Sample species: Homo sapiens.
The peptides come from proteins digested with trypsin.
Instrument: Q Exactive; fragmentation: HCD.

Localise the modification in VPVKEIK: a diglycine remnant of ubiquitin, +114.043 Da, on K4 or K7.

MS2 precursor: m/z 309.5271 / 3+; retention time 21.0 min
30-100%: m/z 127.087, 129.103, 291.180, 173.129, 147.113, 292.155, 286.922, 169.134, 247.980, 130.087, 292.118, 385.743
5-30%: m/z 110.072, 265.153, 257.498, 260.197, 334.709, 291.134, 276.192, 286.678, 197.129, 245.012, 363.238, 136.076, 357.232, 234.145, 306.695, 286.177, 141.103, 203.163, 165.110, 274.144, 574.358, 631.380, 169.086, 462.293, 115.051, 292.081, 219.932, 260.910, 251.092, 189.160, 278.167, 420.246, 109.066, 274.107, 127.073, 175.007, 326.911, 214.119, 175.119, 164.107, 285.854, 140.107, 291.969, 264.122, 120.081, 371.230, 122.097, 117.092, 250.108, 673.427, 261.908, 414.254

ion(s): y(1) at 147.113 and y(2) at 260.197 | fits: K4 | does not fit: K7. The modified site is K4, giving VPVK[GG]EIK.

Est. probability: 0.99
Labelled peaks: 129.103: y(1)-H2O, 147.113: y(1), 169.134: a(2), 130.087: y(1)-NH3, 260.197: y(2), 197.129: b(2), 631.380: y(4), 371.230: y(3)-H2O, 414.254: y(6)^2+